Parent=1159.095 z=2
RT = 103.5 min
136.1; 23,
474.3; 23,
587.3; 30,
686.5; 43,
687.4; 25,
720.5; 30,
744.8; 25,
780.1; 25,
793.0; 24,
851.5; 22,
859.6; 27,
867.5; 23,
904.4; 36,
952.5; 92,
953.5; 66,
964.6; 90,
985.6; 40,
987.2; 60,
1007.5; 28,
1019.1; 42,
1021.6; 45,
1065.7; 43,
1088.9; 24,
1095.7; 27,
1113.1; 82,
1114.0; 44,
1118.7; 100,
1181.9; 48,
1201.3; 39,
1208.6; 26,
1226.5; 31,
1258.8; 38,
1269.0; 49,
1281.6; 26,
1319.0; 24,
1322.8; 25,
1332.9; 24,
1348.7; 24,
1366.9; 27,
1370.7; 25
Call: FELPENFGDSPVSVIVLANNR
Posterior probability: 90%
Calculated mass: 2316.1750 Da
Intensity explained: 35%
Precursor neutral mass: 2316.175 Da
Assigned peaks: {"474.3": "y4", "587.3": "y5", "686.5": "y6", "687.4": "y6+i", "851.5": "y16²⁺", "859.6": "b7-H2O", "964.6": "y18²⁺", "985.6": "y9", "1118.7": "b10-H2O", "1181.9": "y11", "1269.0": "y12", "1332.9": "b12", "1366.9": "y13-NH3"}

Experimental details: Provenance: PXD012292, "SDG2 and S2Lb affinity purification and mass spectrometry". The biological material was derived from Arabidopsis thaliana. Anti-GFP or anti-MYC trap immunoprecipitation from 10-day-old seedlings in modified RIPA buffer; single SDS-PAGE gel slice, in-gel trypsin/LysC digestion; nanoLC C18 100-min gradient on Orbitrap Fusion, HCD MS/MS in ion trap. The sample: material: seedlings; time: 10 days old. Digestion of the proteins employed trypsin. Run on Orbitrap Fusion. Fragment tolerance: 0.5 m/z.